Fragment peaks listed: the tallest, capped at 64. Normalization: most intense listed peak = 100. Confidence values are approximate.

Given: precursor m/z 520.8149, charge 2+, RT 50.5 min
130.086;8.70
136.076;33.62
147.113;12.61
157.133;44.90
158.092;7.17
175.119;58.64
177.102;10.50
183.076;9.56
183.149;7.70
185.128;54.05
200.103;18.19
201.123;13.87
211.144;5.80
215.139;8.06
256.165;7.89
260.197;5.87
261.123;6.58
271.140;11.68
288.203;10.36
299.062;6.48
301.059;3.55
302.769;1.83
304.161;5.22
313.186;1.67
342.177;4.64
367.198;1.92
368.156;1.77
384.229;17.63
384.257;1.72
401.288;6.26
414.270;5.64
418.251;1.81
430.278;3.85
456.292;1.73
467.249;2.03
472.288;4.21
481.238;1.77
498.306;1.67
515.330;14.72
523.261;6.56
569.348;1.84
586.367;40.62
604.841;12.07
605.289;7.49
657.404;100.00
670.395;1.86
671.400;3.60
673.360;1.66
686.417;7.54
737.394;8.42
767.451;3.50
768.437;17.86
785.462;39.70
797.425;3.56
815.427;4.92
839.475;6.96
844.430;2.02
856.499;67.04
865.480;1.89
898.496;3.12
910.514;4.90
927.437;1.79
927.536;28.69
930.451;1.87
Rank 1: LAAQAANLLR
Conf.: almost certain
PTMs: none
Molecular formula: C45H81N15O13
Monoisotopic mass: 1039.6138 Da
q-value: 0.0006
Precursor neutral mass: 1039.615 Da
Order taken from the database: none
Annotation: 157.133 -> a2; 158.092 -> y1-NH3; 175.119 -> y1; 185.128 -> b2; 200.103 -> int. AQ; 256.165 -> b3; 271.140 -> int. AAQ; 288.203 -> y2; 342.177 -> int. AAQA; 367.198 -> b4-NH3; 384.257 -> y3-NH3; 401.288 -> y3; 498.306 -> y4-NH3; 515.330 -> y4; 586.367 -> y5; 657.404 -> y6; 768.437 -> y7-NH3; 785.462 -> y7; 839.475 -> y8-NH3; 856.499 -> y8; 910.514 -> y9-NH3; 927.536 -> y9

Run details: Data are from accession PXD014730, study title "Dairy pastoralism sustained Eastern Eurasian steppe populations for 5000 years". Dental calculus demineralized, proteins extracted with a modified SP3 protocol, digested and analysed by LC-MS/MS on a Thermo Q Exactive. Recorded for this sample: organism: Homo sapiens (ancient); material: dental calculus; extract: demineralized, SP3 protein extraction. Enzyme used for proteolysis: trypsin. Note that the instrument was Q Exactive.